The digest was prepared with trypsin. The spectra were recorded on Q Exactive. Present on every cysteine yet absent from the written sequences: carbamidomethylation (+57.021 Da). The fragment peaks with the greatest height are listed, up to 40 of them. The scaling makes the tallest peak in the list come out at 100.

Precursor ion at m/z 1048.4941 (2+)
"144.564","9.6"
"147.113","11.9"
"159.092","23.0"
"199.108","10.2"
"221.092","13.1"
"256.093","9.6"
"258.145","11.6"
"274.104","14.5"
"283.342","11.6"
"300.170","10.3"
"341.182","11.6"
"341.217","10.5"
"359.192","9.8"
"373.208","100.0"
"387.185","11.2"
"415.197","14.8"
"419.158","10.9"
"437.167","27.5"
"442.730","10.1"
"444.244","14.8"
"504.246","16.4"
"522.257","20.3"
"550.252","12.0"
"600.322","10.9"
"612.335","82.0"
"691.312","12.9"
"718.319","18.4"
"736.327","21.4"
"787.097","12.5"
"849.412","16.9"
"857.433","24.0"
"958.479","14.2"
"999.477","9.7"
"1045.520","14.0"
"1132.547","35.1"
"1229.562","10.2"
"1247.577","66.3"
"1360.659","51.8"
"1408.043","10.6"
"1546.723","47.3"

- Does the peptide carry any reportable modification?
  None.

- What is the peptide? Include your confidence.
  YGTDLWIDSSTGSTPAAPEK
Probability correct: 99%

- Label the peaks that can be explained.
  y1+ = 147.113, imm W = 159.092, internal TP = 199.108, b2+ = 221.092, internal GTD-H2O = 256.093, y2-H2O+ = 258.145, internal GTD = 274.104, internal LW = 300.170, internal TPAA = 341.182, y3+ = 373.208, internal GTDL = 387.185, internal DLW = 415.197, b4-H2O+ = 419.158, b4+ = 437.167, y4+ = 444.244, a5+ = 522.257, b5+ = 550.252, y6+ = 612.335, b6-H2O+ = 718.319, b6+ = 736.327, b7+ = 849.412, y9+ = 857.433, y10+ = 958.479, y11+ = 1045.520, y12+ = 1132.547, y13-H2O+ = 1229.562, y13+ = 1247.577, y14+ = 1360.659, y15+ = 1546.723

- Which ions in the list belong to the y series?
  y1, y3, y4, y6, y9, y10, y11, y12, y13, y14 and y15.